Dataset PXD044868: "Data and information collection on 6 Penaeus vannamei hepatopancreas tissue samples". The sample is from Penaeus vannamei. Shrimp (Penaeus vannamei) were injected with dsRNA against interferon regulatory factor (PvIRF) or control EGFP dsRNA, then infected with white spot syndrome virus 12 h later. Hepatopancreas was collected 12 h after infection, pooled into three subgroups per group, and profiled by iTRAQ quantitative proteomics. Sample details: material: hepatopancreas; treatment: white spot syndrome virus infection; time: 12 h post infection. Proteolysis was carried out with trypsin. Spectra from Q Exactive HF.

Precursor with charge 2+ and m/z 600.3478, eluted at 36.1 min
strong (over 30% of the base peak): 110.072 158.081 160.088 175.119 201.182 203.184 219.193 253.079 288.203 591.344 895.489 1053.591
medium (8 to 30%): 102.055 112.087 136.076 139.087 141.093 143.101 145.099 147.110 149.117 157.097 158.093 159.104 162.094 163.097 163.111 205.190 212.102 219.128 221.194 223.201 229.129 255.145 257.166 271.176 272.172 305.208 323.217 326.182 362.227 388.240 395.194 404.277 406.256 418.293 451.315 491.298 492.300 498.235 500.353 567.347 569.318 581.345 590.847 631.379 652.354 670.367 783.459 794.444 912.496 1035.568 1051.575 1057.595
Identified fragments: 175.119 -> y1; 288.203 -> y2; 591.344 -> p-H2O 2+; 912.496 -> b5; 136.076 -> imm(Y); 158.093 -> y1-NH3; 794.444 -> y6; 271.176 -> y2-NH3; 406.256 -> b1; 670.367 -> b3; 652.354 -> b3-H2O; 112.087 -> imm(R-NH3); 631.379 -> y5; 569.318 -> b2; 783.459 -> b4; 102.055 -> imm(E)
Candidate: [iTRAQ8plex]-TYTLELR
Certainty: almost certain, 98%
PTMs: an iTRAQ 8-plex tag on the N-terminus | Formula: C47[13C]7H90N13[15N]O16 | Monoisotopic mass: 1198.6864 Da | Error: -4.5 ppm | Explained intensity: 31% | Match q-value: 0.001 | Measured neutral mass: 1198.681 Da | Specificity: one end was not made by the enzyme | Order not fixed by the main ion series: none